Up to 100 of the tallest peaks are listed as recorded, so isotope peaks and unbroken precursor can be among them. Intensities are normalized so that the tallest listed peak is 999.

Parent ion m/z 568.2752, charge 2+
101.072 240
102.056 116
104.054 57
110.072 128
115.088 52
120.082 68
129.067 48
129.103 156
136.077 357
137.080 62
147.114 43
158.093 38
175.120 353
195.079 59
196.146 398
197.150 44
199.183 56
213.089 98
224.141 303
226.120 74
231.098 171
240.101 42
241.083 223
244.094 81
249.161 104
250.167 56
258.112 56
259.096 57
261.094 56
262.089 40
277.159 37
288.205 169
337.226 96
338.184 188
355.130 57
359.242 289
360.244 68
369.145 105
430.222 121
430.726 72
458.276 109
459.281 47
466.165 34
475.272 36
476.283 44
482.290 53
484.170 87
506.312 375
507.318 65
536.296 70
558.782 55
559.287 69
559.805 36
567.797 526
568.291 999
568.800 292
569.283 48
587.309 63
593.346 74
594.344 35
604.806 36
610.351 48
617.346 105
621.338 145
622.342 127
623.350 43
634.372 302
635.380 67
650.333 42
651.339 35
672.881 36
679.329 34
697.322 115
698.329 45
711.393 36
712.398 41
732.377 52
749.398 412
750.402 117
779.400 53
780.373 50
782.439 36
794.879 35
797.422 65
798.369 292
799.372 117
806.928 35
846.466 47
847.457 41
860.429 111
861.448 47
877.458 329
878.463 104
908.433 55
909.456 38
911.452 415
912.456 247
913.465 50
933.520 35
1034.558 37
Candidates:
  EEQDQFALR: 99%
Molecular formula: C48H74N14O18; Cleavages seen: 7 of 8; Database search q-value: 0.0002; Protein: Acetyl-CoA acetyltransferase (DEACI_1115, A0A8S0WEZ2); Observed mass: 1134.536 Da; Residues whose order the peaks leave open: none
Fragment matches:
101.072	immonium Q
102.056	a1
120.082	immonium F
158.093	y1-NH3
175.120	y1
231.098	a2
241.083	b2-H2O
259.096	b2
288.205	y2
359.242	y3
360.244	y3 13C
369.145	b3-H2O
484.170	b4-H2O
506.312	y4
507.318	y4 13C
617.346	y5-NH3
634.372	y5
635.380	y5 13C
732.377	y6-NH3
749.398	y6
750.402	y6 13C
860.429	y7-NH3
877.458	y7
878.463	y7 13C

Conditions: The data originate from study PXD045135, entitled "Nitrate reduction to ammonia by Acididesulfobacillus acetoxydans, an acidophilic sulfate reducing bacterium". Source species: Acididesulfobacillus acetoxydans. Sample details: strain: DSM 29876; material: cells; medium: anoxic basal medium with glycerol and yeast extract; time: mid-exponential phase; treatment: nitrate as electron acceptor (20 mM nitrate). The digest was prepared with trypsin. These are HCD spectra acquired on Orbitrap Exploris 480.